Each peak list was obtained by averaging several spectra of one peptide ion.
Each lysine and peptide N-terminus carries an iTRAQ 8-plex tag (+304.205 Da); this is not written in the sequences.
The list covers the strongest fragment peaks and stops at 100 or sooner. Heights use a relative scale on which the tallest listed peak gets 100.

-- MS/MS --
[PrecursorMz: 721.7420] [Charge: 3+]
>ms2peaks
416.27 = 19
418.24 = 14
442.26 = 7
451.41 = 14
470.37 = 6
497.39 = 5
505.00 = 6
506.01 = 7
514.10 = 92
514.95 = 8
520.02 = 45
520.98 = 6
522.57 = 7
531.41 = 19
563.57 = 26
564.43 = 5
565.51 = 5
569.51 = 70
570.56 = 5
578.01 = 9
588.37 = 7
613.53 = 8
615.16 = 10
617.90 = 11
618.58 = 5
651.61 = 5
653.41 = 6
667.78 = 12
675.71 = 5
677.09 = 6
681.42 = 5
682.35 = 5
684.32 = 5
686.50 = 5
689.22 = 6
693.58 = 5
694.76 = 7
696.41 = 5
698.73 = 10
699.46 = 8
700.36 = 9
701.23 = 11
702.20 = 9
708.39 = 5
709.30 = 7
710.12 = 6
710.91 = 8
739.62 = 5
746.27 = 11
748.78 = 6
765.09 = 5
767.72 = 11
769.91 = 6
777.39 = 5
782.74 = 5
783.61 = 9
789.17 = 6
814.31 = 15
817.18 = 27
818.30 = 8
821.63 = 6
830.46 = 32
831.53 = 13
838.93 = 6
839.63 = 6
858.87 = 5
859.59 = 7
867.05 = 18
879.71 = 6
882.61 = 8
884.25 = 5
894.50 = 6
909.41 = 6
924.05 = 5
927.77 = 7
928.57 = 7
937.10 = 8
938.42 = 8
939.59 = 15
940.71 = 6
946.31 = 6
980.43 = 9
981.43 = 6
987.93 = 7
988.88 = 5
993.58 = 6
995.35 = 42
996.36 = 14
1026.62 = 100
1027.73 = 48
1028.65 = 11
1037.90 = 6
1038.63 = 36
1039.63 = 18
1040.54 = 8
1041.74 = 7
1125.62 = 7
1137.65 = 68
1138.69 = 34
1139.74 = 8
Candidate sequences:
1) IFSTEGVVPVLWDQLR (0.99)
Modified residues: only the fixed ones
Molecular formula: C94[13C]7H159N24[15N]O27
Interpreted peaks:
416.27	y3
418.24	b1
514.10	y8 2+
520.02	b7 2+
531.41	y4
563.57	y9 2+
569.51	b8 2+
617.90	b9 2+
700.36	y5-NH3
817.18	b12 2+
830.46	y6
831.53	y6 isotope
882.61	b5
938.42	b14 2+
939.59	b6
940.71	b6 isotope
995.35	b15 2+
1026.62	y8
1027.73	y8 isotope
1038.63	b7
1039.63	b7 isotope
1125.62	y9
1137.65	b8
1138.69	b8 isotope

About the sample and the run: The sample was prepared from Arabidopsis thaliana. Fragmentation method: CID. Fragments were measured at unit resolution, so match them within 0.5 m/z.